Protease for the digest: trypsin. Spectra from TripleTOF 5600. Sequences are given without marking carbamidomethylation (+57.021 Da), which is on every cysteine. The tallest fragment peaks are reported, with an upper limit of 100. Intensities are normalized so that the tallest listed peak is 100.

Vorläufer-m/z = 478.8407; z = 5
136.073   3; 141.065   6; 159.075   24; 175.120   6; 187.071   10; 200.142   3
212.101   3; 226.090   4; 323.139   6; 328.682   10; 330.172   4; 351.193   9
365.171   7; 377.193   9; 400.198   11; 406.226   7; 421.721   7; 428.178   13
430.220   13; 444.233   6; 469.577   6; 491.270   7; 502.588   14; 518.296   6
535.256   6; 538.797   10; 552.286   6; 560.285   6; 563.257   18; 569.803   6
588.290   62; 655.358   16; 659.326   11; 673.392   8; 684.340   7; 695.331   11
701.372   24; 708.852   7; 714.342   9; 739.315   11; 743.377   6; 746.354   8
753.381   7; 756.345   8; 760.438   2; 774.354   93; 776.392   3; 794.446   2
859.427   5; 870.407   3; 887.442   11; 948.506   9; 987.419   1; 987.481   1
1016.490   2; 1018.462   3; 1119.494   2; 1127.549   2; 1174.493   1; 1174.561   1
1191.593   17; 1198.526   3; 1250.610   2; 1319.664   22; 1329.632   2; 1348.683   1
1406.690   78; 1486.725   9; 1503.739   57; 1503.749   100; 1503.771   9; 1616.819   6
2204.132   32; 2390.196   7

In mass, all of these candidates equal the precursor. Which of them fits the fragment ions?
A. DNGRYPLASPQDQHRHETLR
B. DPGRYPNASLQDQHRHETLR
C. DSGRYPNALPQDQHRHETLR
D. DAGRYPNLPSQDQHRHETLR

D = DAGRYPNLPSQDQHRHETLR. Ion types: b and y; matched: 11 for A, 8 for B, 9 for C and 18 for D.

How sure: confident
Identified fragments: 136.07 = immonium Y; 159.08 = a2; 175.12 = y1; 187.07 = b2; 377.19 = int GRY; 400.20 = b4; 406.23 = y6++; 428.18 = int PSQD; 469.58 = y11+++; 518.30 = y4; 538.80 = y8++; 563.26 = b5; 655.36 = y5; 695.33 = y11-NH3++; 743.38 = y12-H2O++; 756.35 = b7-H2O; 774.35 = b7; 859.43 = b15-H2O++; 870.41 = b8-NH3; 887.44 = b8; 948.51 = y7; 987.48 = y16-NH3++; 1174.56 = y9-NH3; 1191.59 = y9; 1319.66 = y10; 1406.69 = y11; 1486.73 = y12-NH3; 1503.74 = y12; 1616.82 = y13; 2204.13 = y18